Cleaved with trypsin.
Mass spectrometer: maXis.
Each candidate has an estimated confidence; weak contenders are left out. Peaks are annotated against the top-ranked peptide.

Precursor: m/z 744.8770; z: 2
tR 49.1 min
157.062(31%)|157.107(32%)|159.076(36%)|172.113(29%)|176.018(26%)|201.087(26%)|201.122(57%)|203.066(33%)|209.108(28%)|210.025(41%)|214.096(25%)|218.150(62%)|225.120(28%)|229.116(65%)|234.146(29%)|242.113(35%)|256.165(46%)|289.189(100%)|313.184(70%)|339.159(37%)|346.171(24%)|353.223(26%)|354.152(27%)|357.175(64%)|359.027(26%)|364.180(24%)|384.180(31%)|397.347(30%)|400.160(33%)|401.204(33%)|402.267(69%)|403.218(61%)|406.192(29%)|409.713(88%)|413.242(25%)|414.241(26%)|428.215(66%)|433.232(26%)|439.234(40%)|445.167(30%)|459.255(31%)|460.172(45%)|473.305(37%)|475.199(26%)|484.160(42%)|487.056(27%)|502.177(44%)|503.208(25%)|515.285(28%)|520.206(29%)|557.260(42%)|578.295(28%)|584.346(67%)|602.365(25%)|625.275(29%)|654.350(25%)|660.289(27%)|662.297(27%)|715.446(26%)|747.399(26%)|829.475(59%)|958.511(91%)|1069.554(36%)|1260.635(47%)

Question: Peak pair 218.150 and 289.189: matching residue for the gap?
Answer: Observed difference: 71.039. Matching residue: alanine (A). Residue mass: 71.037.

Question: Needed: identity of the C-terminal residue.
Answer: Lysine (K)

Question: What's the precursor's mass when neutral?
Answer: Mass (neutral) 1487.739 Da, computed as (m/z − 1.00728) × 2.

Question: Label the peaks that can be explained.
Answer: 201.122 is a2; 218.150 is y2; 229.116 is b2; 256.165 is int ALA; 289.189 is y3; 313.184 is int LQA; 357.175 is int DLQ; 402.267 is y4; 473.305 is y5; 578.295 is y11-H2O 2+; 584.346 is y6-NH3; 660.289 is b6; 829.475 is y8; 958.511 is y9; 1069.554 is y10-NH3; 1260.635 is y12

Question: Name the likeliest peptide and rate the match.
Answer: IDSSQEDLQALAAK
Est. probability: 0.99

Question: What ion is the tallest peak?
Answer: You are looking at y3 at m/z 289.189, which corresponds to the last 3 residues (AAK), charge 1+.

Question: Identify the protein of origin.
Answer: Uncharacterized protein (CHLRE_09g392800v5, A0A2K3DDD5), residues 92 to 105.

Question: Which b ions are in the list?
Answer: b2 and b6.

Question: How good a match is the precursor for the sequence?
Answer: Expected m/z 744.8807; deviation -4.9 ppm.